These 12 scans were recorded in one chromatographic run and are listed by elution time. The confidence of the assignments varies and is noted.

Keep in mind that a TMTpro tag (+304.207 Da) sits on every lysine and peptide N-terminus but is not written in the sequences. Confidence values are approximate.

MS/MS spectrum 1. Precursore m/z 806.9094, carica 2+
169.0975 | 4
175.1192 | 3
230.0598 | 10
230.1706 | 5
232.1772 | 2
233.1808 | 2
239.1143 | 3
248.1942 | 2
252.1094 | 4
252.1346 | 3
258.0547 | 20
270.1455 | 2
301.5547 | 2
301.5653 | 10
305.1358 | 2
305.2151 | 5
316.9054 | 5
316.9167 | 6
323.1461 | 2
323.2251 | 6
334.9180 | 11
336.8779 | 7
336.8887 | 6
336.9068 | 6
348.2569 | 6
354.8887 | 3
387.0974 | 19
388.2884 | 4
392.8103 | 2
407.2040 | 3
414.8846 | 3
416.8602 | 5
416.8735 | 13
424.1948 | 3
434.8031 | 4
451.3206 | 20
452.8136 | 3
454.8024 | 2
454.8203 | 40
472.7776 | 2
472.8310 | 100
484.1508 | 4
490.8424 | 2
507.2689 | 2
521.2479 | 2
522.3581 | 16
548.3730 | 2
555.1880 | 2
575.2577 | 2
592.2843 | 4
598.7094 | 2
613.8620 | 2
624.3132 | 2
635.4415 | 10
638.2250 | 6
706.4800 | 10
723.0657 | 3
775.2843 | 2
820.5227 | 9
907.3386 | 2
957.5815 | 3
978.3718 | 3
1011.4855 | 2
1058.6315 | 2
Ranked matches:
1) S[+79.9663]S[+79.9663]HTTIAK 0.35
2) S[+79.9663]SHT[+79.9663]TIAK 0.20
3) S[+79.9663]SHTT[+79.9663]IAK 0.10
4) SS[+79.9663]HT[+79.9663]TIAK 0.10
Annotation (top candidate): 451.3206 = y1 | 522.3581 = y2 | 635.4415 = y3 | 820.5227 = y5-NH3 | 305.2151 = intact tag | 978.3718 = b5 | 957.5815 = y6-NH3

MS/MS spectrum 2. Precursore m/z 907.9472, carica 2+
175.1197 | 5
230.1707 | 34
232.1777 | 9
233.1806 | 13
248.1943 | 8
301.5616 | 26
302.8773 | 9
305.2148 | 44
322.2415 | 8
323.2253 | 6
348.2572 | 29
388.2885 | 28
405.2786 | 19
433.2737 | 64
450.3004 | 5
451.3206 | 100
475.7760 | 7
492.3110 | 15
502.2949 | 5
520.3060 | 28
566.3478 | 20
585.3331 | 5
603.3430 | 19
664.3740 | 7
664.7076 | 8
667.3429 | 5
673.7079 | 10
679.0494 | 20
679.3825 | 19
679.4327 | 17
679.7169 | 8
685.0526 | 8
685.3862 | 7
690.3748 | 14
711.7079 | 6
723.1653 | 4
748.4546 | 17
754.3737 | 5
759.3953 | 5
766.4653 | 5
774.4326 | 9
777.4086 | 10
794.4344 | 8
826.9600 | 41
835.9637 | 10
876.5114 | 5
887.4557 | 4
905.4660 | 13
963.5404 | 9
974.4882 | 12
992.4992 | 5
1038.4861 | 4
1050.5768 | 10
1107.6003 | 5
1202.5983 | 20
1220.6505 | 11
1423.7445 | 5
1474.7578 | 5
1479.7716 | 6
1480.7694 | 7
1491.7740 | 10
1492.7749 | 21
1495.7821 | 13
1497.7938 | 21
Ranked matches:
1) QSM[+15.9949]SSQS[+79.9663]LDK 0.60
2) QSM[+15.9949]SS[+79.9663]QSLDK 0.35
Annotation (top candidate): 451.3206 = y1 | 433.2737 = b1 | 305.2148 = intact tag | 520.3060 = b2 | 566.3478 = y2 | 603.3430 = b3-CH4SO | 405.2786 = a1 | 679.4327 = y3 | 748.4546 = y4-H3PO4 | 492.3110 = a2 | 690.3748 = b4-CH4SO | 905.4660 = b6-CH4SO | 974.4882 = y5 | 777.4086 = b5-CH4SO | 1050.5768 = y7-H3PO4 | 963.5404 = y6-H3PO4 | 754.3737 = b4 | 502.2949 = b2-H2O | 667.3429 = b3 | 876.5114 = y5-H3PO4 | 1038.4861 = b7-H3PO4

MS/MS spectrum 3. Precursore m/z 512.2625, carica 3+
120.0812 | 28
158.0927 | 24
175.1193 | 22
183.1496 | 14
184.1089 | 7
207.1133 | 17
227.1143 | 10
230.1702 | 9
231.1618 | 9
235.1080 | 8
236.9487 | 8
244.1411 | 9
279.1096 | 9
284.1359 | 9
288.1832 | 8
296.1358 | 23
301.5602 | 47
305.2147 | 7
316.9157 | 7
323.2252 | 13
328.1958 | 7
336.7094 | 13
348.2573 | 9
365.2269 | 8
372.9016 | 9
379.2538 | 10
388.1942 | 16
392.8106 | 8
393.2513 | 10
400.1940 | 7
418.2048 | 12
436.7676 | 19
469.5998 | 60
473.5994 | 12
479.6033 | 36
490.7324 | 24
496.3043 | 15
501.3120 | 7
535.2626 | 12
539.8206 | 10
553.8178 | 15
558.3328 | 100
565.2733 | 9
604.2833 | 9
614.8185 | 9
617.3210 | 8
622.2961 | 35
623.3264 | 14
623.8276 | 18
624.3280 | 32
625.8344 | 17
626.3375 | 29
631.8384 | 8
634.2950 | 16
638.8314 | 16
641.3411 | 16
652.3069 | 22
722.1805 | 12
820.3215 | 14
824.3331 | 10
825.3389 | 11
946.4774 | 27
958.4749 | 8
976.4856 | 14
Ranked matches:
1) RGGPISFSSS[+79.9663]R 0.90
2) RGGPISFSS[+79.9663]SR 0.05
Order taken from the database: F7-S8, S9-S10
Annotation (top candidate): 558.3328 = b3-NH3 | 479.6033 = precursor-H3PO4+++ | 120.0812 = imm F | 158.0927 = y1-NH3 | 175.1193 = y1 | 652.3069 = y6-H3PO4 | 436.7676 = b6++ | 553.8178 = b8++ | 976.4856 = y10-H3PO4 | 336.7094 = b4++ | 418.2048 = y4-H3PO4 | 393.2513 = b5++ | 565.2733 = y5-H3PO4 | 231.1618 = b1++ | 244.1411 = y2-H3PO4 | 288.1832 = b3++ | 631.8384 = b10-H3PO4++ | 305.2147 = intact tag | 328.1958 = b4-NH3++ | 501.3120 = b2-NH3

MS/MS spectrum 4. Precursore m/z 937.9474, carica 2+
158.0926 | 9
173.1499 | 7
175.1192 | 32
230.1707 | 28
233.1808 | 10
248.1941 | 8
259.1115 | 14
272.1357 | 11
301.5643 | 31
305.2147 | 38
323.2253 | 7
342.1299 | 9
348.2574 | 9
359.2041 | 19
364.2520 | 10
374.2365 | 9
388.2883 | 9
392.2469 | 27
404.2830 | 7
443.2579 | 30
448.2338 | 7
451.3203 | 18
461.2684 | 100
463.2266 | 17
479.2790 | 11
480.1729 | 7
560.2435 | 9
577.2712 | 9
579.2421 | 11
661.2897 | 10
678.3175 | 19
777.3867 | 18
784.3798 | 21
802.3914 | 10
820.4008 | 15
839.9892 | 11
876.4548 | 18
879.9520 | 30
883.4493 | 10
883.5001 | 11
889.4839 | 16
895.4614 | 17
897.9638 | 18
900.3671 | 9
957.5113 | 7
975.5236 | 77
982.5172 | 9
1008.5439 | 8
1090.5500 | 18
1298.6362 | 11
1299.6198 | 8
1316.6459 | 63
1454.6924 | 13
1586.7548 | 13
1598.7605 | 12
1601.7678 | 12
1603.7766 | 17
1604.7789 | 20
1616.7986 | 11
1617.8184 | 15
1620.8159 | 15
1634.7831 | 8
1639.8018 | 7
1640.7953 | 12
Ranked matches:
1) SS[+79.9663]PEDVVVTNSSNR 0.99
Order taken from the database: P3-E4, S11-N13
Annotation: 461.2684 = b2-H3PO4 | 975.5236 = y9 | 1316.6459 = y12 | 305.2147 = intact tag | 175.1192 = y1 | 392.2469 = b1 | 678.3175 = y6 | 1090.5500 = y10 | 777.3867 = y7 | 876.4548 = y8 | 463.2266 = y4 | 272.1357 = y2-NH3 | 802.3914 = b5-H3PO4 | 661.2897 = y6-NH3 | 364.2520 = a1 | 577.2712 = y5 | 560.2435 = y5-NH3 | 900.3671 = b5 | 342.1299 = int. PED | 158.0926 = y1-NH3 | 1299.6198 = y12-NH3 | 957.5113 = y9-H2O

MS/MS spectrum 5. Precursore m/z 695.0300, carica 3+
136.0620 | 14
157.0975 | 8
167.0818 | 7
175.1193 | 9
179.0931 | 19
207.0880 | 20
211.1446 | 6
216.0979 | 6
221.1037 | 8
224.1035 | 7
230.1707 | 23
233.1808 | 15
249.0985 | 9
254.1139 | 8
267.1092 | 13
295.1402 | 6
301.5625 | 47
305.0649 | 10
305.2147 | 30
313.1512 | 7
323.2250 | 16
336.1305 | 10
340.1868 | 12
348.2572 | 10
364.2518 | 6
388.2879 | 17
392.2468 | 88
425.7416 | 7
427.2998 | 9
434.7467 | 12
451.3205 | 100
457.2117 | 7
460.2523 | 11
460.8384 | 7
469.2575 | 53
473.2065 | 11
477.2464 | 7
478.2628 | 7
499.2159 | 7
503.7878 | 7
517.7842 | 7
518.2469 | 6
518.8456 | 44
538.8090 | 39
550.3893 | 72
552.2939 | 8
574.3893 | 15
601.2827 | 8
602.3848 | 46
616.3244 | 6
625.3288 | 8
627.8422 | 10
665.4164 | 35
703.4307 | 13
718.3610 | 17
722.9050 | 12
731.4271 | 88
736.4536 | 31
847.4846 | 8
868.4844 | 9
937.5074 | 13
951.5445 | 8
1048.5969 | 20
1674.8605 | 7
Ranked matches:
1) SPLEHS[+79.9663]PSQADVK 0.99
Order taken from the database: P2-L3, S8-Q9
Annotation: 451.3205 = y1 | 392.2468 = b1 | 731.4271 = b4 | 550.3893 = y2 | 469.2575 = b6-H3PO4++ | 602.3848 = b3 | 665.4164 = y3 | 736.4536 = y4 | 305.2147 = intact tag | 1048.5969 = y7 | 718.3610 = b11-H3PO4++ | 574.3893 = a3 | 937.5074 = b6-H3PO4 | 267.1092 = int. EH | 703.4307 = a4 | 340.1868 = int. PLE | 434.7467 = b5++ | 627.8422 = y9-H3PO4++ | 305.0649 = int. HS[+79.9663] | 249.0985 = int. EH-H2O | 868.4844 = b5 | 847.4846 = y5-NH3 | 951.5445 = y6 | 625.3288 = b9-H3PO4++ | 601.2827 = b8-H2O++ | 425.7416 = b5-H2O++ | 517.7842 = b7-H3PO4++ | 499.2159 = int. PSQAD | 477.2464 = int. PLEH | 313.1512 = int. PSQ | 364.2518 = a1 | 295.1402 = int. PSQ-H2O | 216.0979 = int. SQ | 211.1446 = int. PL | 518.2469 = b6++

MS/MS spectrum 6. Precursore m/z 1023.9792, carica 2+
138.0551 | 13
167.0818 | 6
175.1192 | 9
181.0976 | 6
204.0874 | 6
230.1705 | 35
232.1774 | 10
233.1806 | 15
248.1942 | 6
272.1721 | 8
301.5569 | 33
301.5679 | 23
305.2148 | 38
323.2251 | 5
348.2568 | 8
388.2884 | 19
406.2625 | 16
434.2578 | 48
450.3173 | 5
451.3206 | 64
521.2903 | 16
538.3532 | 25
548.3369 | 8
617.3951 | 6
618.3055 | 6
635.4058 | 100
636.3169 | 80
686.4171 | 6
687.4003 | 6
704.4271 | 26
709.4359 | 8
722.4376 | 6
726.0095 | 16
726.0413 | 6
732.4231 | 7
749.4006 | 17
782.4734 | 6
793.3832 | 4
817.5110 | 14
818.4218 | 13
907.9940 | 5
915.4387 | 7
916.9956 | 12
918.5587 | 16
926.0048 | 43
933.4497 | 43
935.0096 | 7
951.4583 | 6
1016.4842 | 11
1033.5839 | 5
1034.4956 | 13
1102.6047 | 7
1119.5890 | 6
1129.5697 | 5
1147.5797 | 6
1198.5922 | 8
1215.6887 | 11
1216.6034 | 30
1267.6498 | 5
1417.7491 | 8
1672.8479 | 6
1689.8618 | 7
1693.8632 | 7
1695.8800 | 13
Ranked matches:
1) ESDLS[+79.9663]DTLS[+79.9663]PSK 0.98
Order taken from the database: S5-S9
Annotation: 635.4058 = y3 | 636.3169 = b3 | 451.3206 = y1 | 434.2578 = b1 | 933.4497 = b6-H3PO4 | 305.2148 = intact tag | 704.4271 = y4-H3PO4 | 538.3532 = y2 | 749.4006 = b4 | 406.2625 = a1 | 521.2903 = b2 | 918.5587 = y6-H3PO4 | 817.5110 = y5-H3PO4 | 818.4218 = b5-H3PO4 | 1034.4956 = b7-H3PO4 | 618.3055 = b3-H2O | 617.3951 = y3-H2O | 1147.5797 = b8-H3PO4 | 1033.5839 = y7-H3PO4

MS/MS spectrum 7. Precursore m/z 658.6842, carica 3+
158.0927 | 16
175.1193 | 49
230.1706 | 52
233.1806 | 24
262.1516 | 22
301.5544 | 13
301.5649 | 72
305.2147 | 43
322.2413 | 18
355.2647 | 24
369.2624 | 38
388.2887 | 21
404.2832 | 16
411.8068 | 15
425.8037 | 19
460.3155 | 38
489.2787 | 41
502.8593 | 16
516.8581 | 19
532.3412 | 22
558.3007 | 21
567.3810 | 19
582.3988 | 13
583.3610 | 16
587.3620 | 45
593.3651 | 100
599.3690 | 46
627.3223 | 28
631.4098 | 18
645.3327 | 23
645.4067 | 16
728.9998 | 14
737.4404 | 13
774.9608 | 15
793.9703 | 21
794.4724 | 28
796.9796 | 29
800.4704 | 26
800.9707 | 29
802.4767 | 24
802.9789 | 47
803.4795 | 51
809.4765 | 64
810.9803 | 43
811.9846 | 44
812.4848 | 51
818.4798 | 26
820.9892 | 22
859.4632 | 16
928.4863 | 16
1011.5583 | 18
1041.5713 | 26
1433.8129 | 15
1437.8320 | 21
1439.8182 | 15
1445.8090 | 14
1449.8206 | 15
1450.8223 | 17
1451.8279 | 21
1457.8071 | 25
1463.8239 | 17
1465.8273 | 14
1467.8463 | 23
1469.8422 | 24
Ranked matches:
1) KLS[+79.9663]LTSS[+79.9663]LNSR 0.90
2) KLS[+79.9663]LTS[+79.9663]SLNSR 0.05
Order taken from the database: S3-S7, L8-N9
Annotation (top candidate): 175.1193 = y1 | 305.2147 = intact tag | 489.2787 = y4 | 460.3155 = b3-H3PO4++ | 369.2624 = b1++ | 645.3327 = y6-H3PO4 | 262.1516 = y2 | 558.3007 = y5-H3PO4 | 516.8581 = b4-H3PO4++ | 567.3810 = b5-H3PO4++ | 425.8037 = b2++ | 158.0927 = y1-NH3 | 859.4632 = y8-H3PO4

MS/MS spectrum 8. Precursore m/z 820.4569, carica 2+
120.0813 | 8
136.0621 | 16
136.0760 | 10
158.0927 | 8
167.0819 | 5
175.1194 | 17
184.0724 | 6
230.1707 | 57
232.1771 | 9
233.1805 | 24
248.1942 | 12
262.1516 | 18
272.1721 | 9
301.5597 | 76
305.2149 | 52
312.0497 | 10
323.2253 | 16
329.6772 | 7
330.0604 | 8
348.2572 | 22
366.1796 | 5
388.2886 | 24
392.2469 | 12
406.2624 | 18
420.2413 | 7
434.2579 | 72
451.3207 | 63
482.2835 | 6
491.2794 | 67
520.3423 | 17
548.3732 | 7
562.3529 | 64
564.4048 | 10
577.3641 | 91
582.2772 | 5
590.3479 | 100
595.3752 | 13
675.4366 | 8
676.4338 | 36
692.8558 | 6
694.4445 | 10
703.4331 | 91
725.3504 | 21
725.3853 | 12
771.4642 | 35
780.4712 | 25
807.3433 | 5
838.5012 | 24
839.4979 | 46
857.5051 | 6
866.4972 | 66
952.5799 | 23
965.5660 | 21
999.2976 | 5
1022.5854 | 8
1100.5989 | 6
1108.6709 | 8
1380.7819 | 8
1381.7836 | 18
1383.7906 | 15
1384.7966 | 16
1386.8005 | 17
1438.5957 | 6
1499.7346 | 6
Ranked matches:
1) EGVLYVGS[+79.9663]K 0.99
Order taken from the database: none
Annotation: 590.3479 = b3 | 703.4331 = b4 | 577.3641 = y3-H3PO4 | 434.2579 = b1 | 491.2794 = b2 | 866.4972 = b5 | 562.3529 = a3 | 451.3207 = y1 | 305.2149 = intact tag | 839.4979 = y5-H3PO4 | 676.4338 = y4-H3PO4 | 771.4642 = precursor-H3PO4++ | 838.5012 = a5 | 952.5799 = y6-H3PO4 | 965.5660 = b6 | 406.2624 = a1 | 520.3423 = y2-H3PO4 | 136.0760 = imm Y | 675.4366 = a4 | 1022.5854 = b7 | 1108.6709 = y8-H3PO4

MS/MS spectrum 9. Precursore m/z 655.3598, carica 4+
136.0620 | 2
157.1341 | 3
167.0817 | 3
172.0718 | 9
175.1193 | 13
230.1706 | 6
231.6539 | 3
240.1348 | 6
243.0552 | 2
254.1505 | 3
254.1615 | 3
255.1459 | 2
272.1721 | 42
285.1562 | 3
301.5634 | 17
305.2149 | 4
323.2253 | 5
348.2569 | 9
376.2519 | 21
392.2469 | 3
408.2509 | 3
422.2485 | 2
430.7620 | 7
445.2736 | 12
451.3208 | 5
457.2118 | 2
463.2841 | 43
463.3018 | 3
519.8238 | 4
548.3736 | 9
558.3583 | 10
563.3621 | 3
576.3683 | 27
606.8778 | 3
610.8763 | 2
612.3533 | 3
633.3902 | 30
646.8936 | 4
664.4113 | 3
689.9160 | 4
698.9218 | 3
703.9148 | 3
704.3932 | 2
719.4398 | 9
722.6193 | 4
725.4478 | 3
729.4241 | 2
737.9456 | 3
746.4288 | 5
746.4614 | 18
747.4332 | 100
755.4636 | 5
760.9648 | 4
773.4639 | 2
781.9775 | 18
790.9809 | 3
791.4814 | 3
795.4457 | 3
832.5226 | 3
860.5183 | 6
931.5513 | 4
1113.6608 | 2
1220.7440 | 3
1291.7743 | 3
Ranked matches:
1) ASIGNIALS[+79.9663]PSPVRKS[+79.9663]PR 0.95
Order taken from the database: L8-S9, P10-S11, P12-S16
Annotation: 747.4332 = b5 | 463.2841 = b2 | 272.1721 = y2 | 633.3902 = b4 | 576.3683 = b3 | 376.2519 = b1 | 175.1193 = y1 | 445.2736 = b2-H2O | 558.3583 = b3-H2O | 348.2569 = a1 | 548.3736 = a3 | 719.4398 = a5 | 172.0718 = int. GN | 860.5183 = b6 | 305.2149 = intact tag | 931.5513 = b7 | 285.1562 = int. IGN | 254.1615 = y2-H2O | 612.3533 = y7++ | 563.3621 = y7-H3PO4++ | 606.8778 = y8-H3PO4++ | 795.4457 = y11-H3PO4++ | 832.5226 = a6 | 704.3932 = y9++ | 729.4241 = b5-H2O | 1113.6608 = b9-H3PO4 | 255.1459 = y2-NH3

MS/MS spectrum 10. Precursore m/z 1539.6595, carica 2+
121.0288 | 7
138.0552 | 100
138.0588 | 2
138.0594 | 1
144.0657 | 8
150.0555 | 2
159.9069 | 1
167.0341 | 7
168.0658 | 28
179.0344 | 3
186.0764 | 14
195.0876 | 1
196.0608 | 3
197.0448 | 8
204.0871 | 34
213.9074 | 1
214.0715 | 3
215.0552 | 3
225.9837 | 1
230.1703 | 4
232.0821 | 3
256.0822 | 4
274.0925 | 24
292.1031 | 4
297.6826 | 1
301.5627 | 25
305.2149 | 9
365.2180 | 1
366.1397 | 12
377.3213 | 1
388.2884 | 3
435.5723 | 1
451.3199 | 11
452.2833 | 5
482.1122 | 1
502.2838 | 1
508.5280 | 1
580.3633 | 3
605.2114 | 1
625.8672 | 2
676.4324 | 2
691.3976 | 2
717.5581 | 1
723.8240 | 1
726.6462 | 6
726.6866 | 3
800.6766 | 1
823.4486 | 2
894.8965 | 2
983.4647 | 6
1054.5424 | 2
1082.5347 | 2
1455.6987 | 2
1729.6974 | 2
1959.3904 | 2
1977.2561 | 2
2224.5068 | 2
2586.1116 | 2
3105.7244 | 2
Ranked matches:
1) FGESEEVEM[+15.9949]EVES[+79.9663]DEEDQEK 0.90
Order taken from the database: G2-E6, E8-E16, D17-Q18
Annotation: 451.3199 = y1 | 305.2149 = intact tag | 983.4647 = b6 | 452.2833 = b1 | 580.3633 = y2 | 691.3976 = y3-NH3 | 1082.5347 = b7 | 1054.5424 = a7 | 823.4486 = y4

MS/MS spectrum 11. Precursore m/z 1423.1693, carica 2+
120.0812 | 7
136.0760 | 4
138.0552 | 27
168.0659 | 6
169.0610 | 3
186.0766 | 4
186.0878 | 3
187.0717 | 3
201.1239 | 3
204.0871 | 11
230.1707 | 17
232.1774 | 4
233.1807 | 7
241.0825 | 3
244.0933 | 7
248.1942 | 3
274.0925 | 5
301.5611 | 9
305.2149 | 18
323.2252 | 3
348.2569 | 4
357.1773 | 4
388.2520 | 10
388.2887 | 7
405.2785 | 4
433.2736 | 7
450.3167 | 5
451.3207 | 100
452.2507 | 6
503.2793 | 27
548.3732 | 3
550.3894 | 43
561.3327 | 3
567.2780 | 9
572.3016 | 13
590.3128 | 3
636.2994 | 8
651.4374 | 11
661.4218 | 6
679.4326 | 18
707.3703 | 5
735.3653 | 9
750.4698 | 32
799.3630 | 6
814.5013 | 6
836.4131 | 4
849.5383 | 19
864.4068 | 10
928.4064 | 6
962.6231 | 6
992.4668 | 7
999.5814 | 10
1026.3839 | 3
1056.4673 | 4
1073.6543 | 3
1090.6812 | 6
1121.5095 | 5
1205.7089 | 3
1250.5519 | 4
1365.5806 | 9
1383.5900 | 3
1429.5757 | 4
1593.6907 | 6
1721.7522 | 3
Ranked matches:
1) M[+15.9949]DS[+79.9663]YEQEEDIDQIVAEVK 0.99
Order taken from the database: S3-E5, Q6-I10
Annotation: 451.3207 = y1 | 550.3894 = y2 | 750.4698 = y4 | 503.2793 = b2-CH4SO | 849.5383 = y5 | 679.4326 = y3 | 305.2149 = intact tag | 567.2780 = b2 | 636.2994 = b3-H3PO4 | 244.0933 = int. DQ | 452.2507 = b1 | 799.3630 = b4-H3PO4 | 928.4064 = b5-H3PO4 | 661.4218 = y3-H2O | 1090.6812 = y7 | 962.6231 = y6 | 1056.4673 = b6-H3PO4 | 357.1773 = int. IDQ | 136.0760 = imm Y | 1429.5757 = b9-H3PO4 | 1205.7089 = y8 | 1026.3839 = b5 | 1073.6543 = y7-NH3

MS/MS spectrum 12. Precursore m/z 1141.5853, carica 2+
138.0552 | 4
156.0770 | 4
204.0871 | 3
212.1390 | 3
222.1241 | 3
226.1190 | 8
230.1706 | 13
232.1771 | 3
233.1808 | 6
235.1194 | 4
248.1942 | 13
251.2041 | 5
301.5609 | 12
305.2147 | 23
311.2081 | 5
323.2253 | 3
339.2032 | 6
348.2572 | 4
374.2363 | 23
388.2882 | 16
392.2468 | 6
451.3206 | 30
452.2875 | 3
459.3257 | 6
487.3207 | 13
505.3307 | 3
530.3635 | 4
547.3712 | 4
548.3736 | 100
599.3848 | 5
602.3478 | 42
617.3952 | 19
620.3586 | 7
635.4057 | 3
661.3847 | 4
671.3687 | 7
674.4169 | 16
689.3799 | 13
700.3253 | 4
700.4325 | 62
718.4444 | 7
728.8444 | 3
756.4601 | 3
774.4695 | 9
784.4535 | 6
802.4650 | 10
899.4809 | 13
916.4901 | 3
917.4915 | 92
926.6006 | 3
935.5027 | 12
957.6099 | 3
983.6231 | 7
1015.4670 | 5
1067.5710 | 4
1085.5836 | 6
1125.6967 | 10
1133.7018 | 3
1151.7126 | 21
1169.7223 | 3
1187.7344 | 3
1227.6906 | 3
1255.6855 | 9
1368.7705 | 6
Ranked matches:
1) SLDS[+79.9663]LDPAGLLTS[+79.9663]PK 0.55
2) S[+79.9663]LDSLDPAGLLTS[+79.9663]PK 0.30
3) SLDS[+79.9663]LDPAGLLT[+79.9663]SPK 0.10
Annotation (top candidate): 548.3736 = y2 | 917.4915 = b6-H3PO4 | 602.3478 = b3-H2O | 451.3206 = y1 | 305.2147 = intact tag | 617.3952 = y3-H3PO4 | 487.3207 = b2-H2O | 689.3799 = b4-H3PO4 | 802.4650 = b5-H3PO4 | 1255.6855 = b10-H3PO4 | 226.1190 = int. PAG | 620.3586 = b3 | 718.4444 = y4-H3PO4 | 339.2032 = int. PAGL | 1085.5836 = b8-H3PO4 | 392.2468 = b1 | 1368.7705 = b11-H3PO4 | 1015.4670 = b6 | 530.3635 = y2-H2O | 1169.7223 = y9-H3PO4 | 505.3307 = b2 | 452.2875 = int. PAGLL

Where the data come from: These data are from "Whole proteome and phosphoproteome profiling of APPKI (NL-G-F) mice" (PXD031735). The biological source of the sample is Mus musculus. Brains lysed, digested, labeled with 16 TMT tags and pooled; basic pH RP fractionation, 95% phosphopeptide enrichment and 5% whole proteome; nano-LC 2.5 h (proteome) or 4 h (phospho) gradient on Q Exactive HF. Experimental condition: material: brain. Protease used: trypsin. Spectra were recorded on Q Exactive HF using HCD fragmentation.